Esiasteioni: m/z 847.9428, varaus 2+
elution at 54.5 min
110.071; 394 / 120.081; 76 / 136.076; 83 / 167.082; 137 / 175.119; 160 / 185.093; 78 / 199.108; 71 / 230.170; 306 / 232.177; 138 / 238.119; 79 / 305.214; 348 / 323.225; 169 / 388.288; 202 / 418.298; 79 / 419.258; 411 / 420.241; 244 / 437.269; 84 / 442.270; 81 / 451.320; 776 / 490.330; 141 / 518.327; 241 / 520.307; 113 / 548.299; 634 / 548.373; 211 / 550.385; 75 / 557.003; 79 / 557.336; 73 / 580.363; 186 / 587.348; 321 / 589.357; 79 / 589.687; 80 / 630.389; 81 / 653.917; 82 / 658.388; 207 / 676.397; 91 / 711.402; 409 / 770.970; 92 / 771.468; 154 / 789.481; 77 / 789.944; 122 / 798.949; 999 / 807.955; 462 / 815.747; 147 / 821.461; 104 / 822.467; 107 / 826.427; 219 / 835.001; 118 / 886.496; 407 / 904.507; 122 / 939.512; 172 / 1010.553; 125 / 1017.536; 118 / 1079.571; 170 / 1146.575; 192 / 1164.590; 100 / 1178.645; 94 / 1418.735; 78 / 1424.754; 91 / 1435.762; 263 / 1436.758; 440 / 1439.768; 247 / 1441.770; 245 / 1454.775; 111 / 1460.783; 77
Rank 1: (tmtpro)-NVS(ph)ALDMEK(tmtpro) - 0.99
Chemical formula: C57[13C]14H122N13[15N]4O25PS; Calculated mass: 1693.8607 Da; Mass error: +6.1 ppm; Explained intensity: 45%; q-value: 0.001; Specificity: one end was not made by the enzyme
Identified fragments:
305.21 intact tag
419.26 b1
451.32 y1
490.33 a2
518.33 b2
580.36 y2
587.35 b3-H3PO4
658.39 b4-H3PO4
711.40 y3
771.47 b5-H3PO4
798.95 prec-H3PO4^2+
826.43 y4
886.50 b6-H3PO4
939.51 y5
1010.55 y6
1017.54 b7-H3PO4
1079.57 y7-H3PO4
1146.58 b8-H3PO4
1178.65 y8-H3PO4

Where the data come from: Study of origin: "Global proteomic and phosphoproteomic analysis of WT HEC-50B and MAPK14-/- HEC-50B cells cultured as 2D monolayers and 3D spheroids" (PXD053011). The sample was sourced from Homo sapiens. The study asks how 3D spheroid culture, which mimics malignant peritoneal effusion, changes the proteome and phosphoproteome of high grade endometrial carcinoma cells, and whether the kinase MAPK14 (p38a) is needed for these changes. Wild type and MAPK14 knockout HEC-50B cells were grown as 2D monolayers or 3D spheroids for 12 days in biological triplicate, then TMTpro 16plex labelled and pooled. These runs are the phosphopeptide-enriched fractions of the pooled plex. Enzyme used for proteolysis: trypsin. Spectra were recorded on Orbitrap Exploris 480 using HCD fragmentation.